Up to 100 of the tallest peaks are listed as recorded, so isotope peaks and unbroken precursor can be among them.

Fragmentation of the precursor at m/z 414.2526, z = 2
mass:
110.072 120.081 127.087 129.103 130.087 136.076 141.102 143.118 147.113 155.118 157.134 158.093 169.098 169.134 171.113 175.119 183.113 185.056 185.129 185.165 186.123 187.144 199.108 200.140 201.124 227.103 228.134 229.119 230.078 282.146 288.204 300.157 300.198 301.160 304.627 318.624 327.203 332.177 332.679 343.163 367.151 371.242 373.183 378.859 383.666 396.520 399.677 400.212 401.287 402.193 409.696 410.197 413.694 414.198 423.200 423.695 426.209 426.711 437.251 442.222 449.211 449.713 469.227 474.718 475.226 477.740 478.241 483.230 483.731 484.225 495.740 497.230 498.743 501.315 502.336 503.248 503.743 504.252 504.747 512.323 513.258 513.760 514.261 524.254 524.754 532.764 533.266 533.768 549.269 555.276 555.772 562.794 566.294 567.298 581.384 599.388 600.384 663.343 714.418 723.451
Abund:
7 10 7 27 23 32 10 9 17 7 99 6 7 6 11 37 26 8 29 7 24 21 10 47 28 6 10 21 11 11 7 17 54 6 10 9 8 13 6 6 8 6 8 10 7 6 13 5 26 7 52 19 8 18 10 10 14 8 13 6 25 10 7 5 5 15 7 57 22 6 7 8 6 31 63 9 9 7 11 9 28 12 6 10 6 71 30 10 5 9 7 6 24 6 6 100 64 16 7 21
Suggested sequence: LDPTLLR [99%]
Chemical formula: C37H66N10O11 | Monoisotopic mass: 826.4913 Da | Explained intensity: 20% | Bonds covered: 6 of 6 | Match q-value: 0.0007
Peaks accounted for: 158.093 [y1-17]; 175.119 [y1]; 201.124 [a2]; 229.119 [b2]; 288.204 [y2]; 300.198 [y5^2]; 401.287 [y3]; 502.336 [y4]; 599.388 [y5]; 714.418 [y6]

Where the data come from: Source organism: Moorella thermoacetica ATCC 39073. Sample details: strain: ATCC 39073. Peptides were produced with trypsin as the protease. Which instrument and fragmentation? Orbitrap Fusion Lumos and HCD.